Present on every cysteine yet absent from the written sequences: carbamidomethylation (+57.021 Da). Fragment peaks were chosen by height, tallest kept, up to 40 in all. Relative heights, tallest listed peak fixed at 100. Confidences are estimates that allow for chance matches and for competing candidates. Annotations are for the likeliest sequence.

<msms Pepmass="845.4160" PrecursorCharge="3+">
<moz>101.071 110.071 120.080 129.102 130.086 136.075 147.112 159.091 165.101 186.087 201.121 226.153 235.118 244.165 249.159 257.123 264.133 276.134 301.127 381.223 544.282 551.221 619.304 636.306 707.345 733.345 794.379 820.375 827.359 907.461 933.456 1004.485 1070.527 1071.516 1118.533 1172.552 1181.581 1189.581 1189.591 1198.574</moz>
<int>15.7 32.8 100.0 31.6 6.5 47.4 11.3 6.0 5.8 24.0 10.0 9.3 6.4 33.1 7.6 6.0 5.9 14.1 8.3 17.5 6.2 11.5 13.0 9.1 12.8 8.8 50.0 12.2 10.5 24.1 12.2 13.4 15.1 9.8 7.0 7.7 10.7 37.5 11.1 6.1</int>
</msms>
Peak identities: 101.071 Imm-Q, 110.071 Imm-H, 120.080 Imm-F, 129.102 y1-H2O, 130.086 y1-NH3, 136.075 Imm-Y, 147.112 y1, 186.087 int AN, 201.121 int SI, 226.153 y2-H2O, 235.118 int HP, 244.165 y2, 257.123 int ANA, 264.133 y4-NH3++, 276.134 int FQ, 301.127 int YH, 381.223 y3, 544.282 y4, 551.221 int SYYH, 619.304 b5, 707.345 y5, 733.345 b6, 794.379 y6, 820.375 b7, 907.461 y7, 933.456 b8, 1004.485 b9, 1070.527 y8, 1118.533 b10, 1172.552 b11-NH3, 1189.581 b11, 1198.574 y9
Shortlist:
1) KDDFINSIANAFQYISYYHPK - 0.99
Modified residues: none
Calculated monoisotopic mass: 2533.2278 Da
Explained intensity: 90%
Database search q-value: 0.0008
Precursor neutral mass: 2533.226 Da

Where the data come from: Digest: trypsin. Instrument = Q Exactive. The peak lists were processed by MaxQuant, which moves fragments of known charge to their 1+ m/z.